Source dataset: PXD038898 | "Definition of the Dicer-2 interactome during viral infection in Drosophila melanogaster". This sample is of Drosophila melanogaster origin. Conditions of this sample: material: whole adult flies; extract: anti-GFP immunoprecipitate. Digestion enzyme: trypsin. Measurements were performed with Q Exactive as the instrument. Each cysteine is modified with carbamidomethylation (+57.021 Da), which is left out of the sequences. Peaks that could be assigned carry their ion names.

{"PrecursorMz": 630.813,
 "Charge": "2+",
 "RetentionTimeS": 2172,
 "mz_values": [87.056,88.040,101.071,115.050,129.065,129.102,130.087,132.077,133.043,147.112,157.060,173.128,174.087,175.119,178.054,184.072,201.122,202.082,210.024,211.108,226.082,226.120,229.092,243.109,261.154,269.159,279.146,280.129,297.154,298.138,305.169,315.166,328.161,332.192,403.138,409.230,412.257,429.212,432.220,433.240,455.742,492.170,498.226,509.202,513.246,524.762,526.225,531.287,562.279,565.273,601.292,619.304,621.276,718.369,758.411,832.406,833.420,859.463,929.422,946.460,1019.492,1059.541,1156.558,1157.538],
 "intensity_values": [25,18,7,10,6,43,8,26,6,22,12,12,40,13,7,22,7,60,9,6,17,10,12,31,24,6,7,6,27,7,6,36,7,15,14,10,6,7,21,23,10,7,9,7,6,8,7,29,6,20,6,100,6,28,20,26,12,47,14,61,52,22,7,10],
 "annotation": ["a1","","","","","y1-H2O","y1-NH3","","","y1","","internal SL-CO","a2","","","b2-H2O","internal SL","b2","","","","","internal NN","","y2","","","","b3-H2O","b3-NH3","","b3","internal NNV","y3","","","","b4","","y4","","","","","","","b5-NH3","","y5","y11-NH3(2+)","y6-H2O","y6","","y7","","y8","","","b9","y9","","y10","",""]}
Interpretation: NSLNNVGETANK
Confidence in the match: 99%
Elemental formula: C50H85N17O21 | Explained intensity: 59% | Order not fixed by the main ion series: N1-S2